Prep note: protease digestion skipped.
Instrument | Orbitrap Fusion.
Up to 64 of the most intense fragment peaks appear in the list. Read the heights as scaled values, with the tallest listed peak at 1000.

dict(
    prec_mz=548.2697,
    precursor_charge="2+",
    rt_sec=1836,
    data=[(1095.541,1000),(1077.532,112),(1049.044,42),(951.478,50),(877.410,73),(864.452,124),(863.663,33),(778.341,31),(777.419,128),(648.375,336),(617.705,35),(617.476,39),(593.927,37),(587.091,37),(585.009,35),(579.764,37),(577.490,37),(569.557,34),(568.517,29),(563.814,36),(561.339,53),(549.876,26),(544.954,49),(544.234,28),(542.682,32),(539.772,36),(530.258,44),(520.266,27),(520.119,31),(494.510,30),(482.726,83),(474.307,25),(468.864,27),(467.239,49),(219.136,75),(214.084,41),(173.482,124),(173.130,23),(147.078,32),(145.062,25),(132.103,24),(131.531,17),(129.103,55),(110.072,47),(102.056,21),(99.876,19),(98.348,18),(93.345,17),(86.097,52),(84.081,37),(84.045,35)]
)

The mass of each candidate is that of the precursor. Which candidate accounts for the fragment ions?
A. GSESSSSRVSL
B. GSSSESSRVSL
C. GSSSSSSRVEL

B, sequence GSSSESSRVSL.

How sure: 99%
Fragment assignments: [(1095.54, "parent"), (648.38, "y6"), (777.42, "y7"), (864.45, "y8"), (482.73, "b10 2+"), (219.14, "y2"), (877.41, "b9"), (561.34, "y5"), (86.10, "immonium L/I"), (951.48, "y9"), (467.24, "y9-H2O 2+"), (214.08, "b3-H2O"), (84.05, "immonium E-H2O"), (778.34, "b8"), (474.31, "y4"), (145.06, "b2"), (132.10, "y1"), (102.06, "immonium E")]